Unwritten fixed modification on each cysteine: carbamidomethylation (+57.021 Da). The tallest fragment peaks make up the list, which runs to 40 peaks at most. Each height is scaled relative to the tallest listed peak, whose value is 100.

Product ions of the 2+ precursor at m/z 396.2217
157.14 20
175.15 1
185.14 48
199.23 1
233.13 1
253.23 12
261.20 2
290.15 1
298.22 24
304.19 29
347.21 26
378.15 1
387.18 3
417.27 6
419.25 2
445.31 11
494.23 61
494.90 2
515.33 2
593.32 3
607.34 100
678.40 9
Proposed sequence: LAIFGDR [high]
Modified residues: none; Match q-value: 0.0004; Measured neutral mass: 790.429 Da; Residues the ladder does not order: none
Peak identities:
157.14 a2 or y1-H2O
175.15 y1
185.14 b2
290.15 y2
298.22 b3
304.19 y5(2+)
347.21 y3
387.18 prec-H2O(2+)
417.27 a4
445.31 b4
494.23 y4
607.34 y5
678.40 y6

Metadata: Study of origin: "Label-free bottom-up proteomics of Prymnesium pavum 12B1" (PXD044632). The sample under study is from Prymnesium parvum. Conditions of this sample: strain: 12B1; material: lyophilized cell pellet; extract: tryptic peptides (urea/SDS lysate). The peptides result from digestion with trypsin. Spectra were acquired by CID fragmentation; the instrument was Orbitrap Fusion. Fragment masses are of low resolution, good to about 0.5 m/z.